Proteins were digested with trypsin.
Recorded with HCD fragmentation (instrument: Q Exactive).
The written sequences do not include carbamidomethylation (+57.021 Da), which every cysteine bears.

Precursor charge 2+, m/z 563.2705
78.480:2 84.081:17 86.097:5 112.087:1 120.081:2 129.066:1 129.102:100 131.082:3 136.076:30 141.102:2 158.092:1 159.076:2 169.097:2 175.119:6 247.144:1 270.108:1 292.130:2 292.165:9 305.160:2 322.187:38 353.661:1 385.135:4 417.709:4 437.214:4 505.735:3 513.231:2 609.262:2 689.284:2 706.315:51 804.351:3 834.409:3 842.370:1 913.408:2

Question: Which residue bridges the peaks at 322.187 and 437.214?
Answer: For a gap of 115.027, the match is aspartate (D), with residue mass 115.027.

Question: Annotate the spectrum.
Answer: 175.119 = y1, 322.187 = y2, 437.214 = y3, 609.262 = y5, 706.315 = y6, 353.661 = y6++, 834.409 = y7, 417.709 = y7++, 129.066 = b2, 292.130 = b3, 804.351 = b8, 158.092 = y1-NH3, 305.160 = y2-NH3, 689.284 = y6-NH3, 270.108 = int(PGD), 292.165 = int(YK), 385.135 = int(PGDD), 84.081 = Imm-K-NH3, 112.087 = Imm-R-NH3, 120.081 = Imm-F, 136.076 = Imm-Y

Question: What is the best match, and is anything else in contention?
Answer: AGYKPGDDFR (confidence 0.99)

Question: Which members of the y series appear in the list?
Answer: y1, y2, y3, y5, y6 and y7.

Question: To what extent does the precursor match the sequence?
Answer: The expected m/z is 563.2698, making the error +1.2 ppm.